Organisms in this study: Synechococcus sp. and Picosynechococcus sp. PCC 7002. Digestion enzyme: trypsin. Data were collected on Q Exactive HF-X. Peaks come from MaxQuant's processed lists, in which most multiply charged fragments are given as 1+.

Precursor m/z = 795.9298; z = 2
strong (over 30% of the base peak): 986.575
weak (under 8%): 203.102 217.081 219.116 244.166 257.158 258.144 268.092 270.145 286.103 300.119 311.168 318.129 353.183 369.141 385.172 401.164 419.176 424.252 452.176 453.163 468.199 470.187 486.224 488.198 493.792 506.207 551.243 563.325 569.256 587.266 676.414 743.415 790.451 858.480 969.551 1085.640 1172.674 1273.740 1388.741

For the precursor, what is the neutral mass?
1589.845 Da, calculated as (m/z − 1.00728) × 2.

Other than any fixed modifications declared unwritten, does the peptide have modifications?
No reportable modification.

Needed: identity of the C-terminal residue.
Lysine, K.

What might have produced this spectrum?
TTDTSVPVNIYRPK
Estimated probability: 99%

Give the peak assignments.
y8 986.575 | y9 1085.640 | y10 1172.674 | b5-H2O 488.198 | b3-H2O 300.119 | b3 318.129 | TD internal 217.081 | y12 1388.741 | b6-H2O 587.266 | b2 203.102 | y6 790.451 | y8-NH3 969.551 | b4 419.176 | b4-H2O 401.164 | y8^2 493.792 | b5 506.207 | y5 676.414 | y4 563.325 | PVNIYR internal 743.415 | PVNI internal 424.252 | y2 244.166 | PVN internal 311.168

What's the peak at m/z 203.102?
Ion b2 is the peak at m/z 203.102: the first 2 residues (TT), charge 1+.

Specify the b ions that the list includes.
b2, b3, b4 and b5.

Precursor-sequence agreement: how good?
Calc. m/z 795.9279, error +2.3 ppm.